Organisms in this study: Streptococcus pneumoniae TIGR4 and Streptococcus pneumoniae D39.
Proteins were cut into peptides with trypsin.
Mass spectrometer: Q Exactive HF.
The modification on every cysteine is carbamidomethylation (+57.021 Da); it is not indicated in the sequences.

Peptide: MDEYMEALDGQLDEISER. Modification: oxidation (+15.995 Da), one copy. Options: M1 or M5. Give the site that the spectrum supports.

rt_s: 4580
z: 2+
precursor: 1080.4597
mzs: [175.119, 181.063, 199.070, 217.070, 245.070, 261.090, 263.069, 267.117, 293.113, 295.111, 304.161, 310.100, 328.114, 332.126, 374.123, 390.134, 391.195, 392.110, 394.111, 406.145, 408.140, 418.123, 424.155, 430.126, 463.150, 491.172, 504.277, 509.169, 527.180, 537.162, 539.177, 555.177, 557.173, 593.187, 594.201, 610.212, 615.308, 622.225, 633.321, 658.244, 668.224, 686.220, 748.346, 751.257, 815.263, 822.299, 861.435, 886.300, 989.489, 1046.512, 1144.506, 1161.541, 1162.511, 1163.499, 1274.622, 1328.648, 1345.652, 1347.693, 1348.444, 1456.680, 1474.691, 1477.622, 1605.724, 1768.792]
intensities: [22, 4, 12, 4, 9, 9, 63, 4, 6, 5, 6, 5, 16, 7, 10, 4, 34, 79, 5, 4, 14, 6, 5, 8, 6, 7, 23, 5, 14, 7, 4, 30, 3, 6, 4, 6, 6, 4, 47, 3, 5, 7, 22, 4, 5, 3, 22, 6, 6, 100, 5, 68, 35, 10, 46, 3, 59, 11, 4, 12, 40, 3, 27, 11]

M(+15.99)DEYMEALDGQLDEISER, with M1 as the site. ion(s): b2 at 263.069, b3 at 392.110 and b4 at 555.177 | fits: M1 | does not fit: M5.

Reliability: almost certain, 99%
Peak labels: 175.119 -> y1, 304.161 -> y2, 391.195 -> y3, 504.277 -> y4, 633.321 -> y5, 748.346 -> y6, 861.435 -> y7, 989.489 -> y8, 1046.512 -> y9, 1161.541 -> y10, 1274.622 -> y11, 1345.652 -> y12, 1474.691 -> y13, 1605.724 -> y14, 1768.792 -> y15, 263.069 -> b2, 392.110 -> b3, 555.177 -> b4, 686.220 -> b5, 815.263 -> b6, 886.300 -> b7, 615.308 -> y5-H2O, 1144.506 -> y10-NH3, 1328.648 -> y12-NH3, 1456.680 -> y13-H2O, 199.070 -> b2-CH4SO, 328.114 -> b3-CH4SO, 537.162 -> b4-H2O, 751.257 -> b6-CH4SO, 822.299 -> b7-CH4SO, 527.180 -> a4, 261.090 -> internal ME, 267.117 -> internal YM-CO, 293.113 -> internal EY, 295.111 -> internal YM, 332.126 -> internal MEA, 406.145 -> internal EYM-H2O, 408.140 -> internal DEY, 424.155 -> internal EYM, 539.177 -> internal DEYM